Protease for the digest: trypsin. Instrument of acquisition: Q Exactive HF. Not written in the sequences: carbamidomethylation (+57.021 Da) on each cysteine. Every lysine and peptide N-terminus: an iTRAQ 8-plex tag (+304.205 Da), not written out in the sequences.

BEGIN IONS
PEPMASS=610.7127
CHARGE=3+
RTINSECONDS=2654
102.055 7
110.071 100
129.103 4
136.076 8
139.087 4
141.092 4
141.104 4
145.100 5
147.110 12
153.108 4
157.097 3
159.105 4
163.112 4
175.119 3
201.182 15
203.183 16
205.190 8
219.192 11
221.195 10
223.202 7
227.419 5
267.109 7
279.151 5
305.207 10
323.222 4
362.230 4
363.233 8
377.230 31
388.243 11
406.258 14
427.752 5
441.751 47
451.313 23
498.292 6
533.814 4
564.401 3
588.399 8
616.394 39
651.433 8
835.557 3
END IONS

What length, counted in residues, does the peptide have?
Its length is 11 residues.

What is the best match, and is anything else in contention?
TPLHEIALSIK
Chance of being right: 99%
Next best: none

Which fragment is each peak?
  110.071 imm. H
  441.751 b5^2
  616.394 b3
  377.230 b4^2
  451.313 y1
  406.258 b1
  651.433 y3
  588.399 a3
  102.055 imm. E
  267.109 HE internal
  498.292 b6^2
  533.814 b7^2
  835.557 y5
  564.401 y2

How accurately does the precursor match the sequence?
A theoretical m/z of 610.7151 puts the error at -4.0 ppm.

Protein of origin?
ATP-dependent RNA helicase A (DHX9, A0A452F5Z4), residues 777 to 787; number of other genes with the same peptide: 6.

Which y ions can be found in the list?
y1, y2, y3 and y5.